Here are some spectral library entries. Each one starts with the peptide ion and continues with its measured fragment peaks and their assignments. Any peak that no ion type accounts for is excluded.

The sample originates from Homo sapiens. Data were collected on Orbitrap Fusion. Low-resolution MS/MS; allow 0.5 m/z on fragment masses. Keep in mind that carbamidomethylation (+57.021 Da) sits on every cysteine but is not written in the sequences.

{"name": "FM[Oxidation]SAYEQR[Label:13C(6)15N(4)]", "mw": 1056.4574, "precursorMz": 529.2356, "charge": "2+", "masses": [136.11,185.12,277.15,295.06,313.13,442.20,605.19,676.25,677.29,745.26,763.29,764.29], "heights": [42,40,10,26,31,22,21,21,11,13,100,44], "assignment": ["imm(Y)","y_1","b_2-H2O","b_2","y_2","y_3","y_4","y_5","y_5 13C","b_6","y_6","y_6 13C"]}
Confidence: 0.99

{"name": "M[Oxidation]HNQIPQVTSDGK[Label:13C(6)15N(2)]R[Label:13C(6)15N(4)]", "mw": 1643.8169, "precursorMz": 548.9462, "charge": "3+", "masses": [185.09,285.06,378.21,399.03,493.23,503.36,527.19,528.17,533.34,580.22,622.18,640.22,641.23,681.31,682.29,749.39,780.36,781.30,865.26,891.37,908.45,1005.48,1006.52], "heights": [50,31,68,15,17,23,88,25,16,47,17,77,33,100,27,23,75,14,15,26,22,35,15], "assignment": ["y_1","b_2","y_3","b_3","y_4","y_9^2","b_4","b_4 13C","b_9^2","y_5","b_5-H2O","b_5","b_5 13C","y_6","y_6 13C","y_13^2","y_7","y_7 13C","b_7","y_8-NH3","y_8","y_9","y_9 13C"]}
Confidence: 0.99

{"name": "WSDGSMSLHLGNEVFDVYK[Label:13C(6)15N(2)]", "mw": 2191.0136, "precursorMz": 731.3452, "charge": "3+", "masses": [159.01,318.19,417.16,532.14,665.11,679.29,778.39,1003.58,1078.46,1079.41,1191.53,1192.57,1328.52,1329.52], "heights": [100,39,20,12,19,12,11,13,34,16,23,15,15,11], "assignment": ["imm(W)","y_2","y_3","y_4","y_11^2","y_5","y_6","y_18^2","y_9","y_9 13C","y_10","y_10 13C","y_11","y_11 13C"]}
Confidence: 0.99

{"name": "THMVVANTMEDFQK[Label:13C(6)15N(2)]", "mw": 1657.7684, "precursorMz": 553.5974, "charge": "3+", "masses": [155.10,235.12,239.08,265.10,266.11,283.18,368.24,370.14,430.21,441.20,469.19,470.19,540.25,545.25,568.22,569.32,621.30,639.30,640.30,656.32,674.34,675.33,753.36,805.33,806.32,906.32], "heights": [31,15,72,19,26,20,12,100,39,13,84,18,17,30,49,16,14,32,17,20,68,19,17,38,15,15], "assignment": ["y_1","b_4^2","b_2","y_2-H2O","y_2-NH3","y_2","b_7-H2O^2","b_3","y_3","a_4","b_4","b_4 13C","a_5","y_4","b_5","b_5 13C","b_6-H2O","b_6","b_6 13C","y_5-H2O","y_5","y_5 13C","b_7","y_6","y_6 13C","y_7"]}
Confidence: 0.99

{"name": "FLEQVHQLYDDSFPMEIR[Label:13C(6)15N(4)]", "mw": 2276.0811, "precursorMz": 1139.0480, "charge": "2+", "masses": [185.11,233.18,261.15,298.21,390.21,518.24,589.33,617.34,637.28,655.34,656.32,726.36,754.37,755.41,802.43,831.05,882.41,883.44,889.41,890.42,995.50,996.46,1004.41,1005.41,1119.44,1120.44,1158.53,1282.47,1283.47,1395.57,1396.54,1523.60,1524.55,1660.62,1661.61,1759.66,1760.66], "heights": [37,37,46,51,28,32,20,21,18,58,17,20,41,21,19,49,40,25,100,46,26,16,53,34,43,26,13,79,59,93,75,49,54,67,73,15,15], "assignment": ["y_1","a_2","b_2","y_2","b_3","b_4","a_5","b_5","y_5-H2O or b_10^2","y_5","y_5 13C","a_6","b_6","b_6 13C","y_6","y_13^2","b_7","b_7 13C","y_7","y_7 13C","b_8","b_8 13C","y_8","y_8 13C","y_9","y_9 13C","b_9","y_10","y_10 13C","y_11","y_11 13C","y_12","y_12 13C","y_13","y_13 13C","y_14","y_14 13C"]}
Confidence: 0.99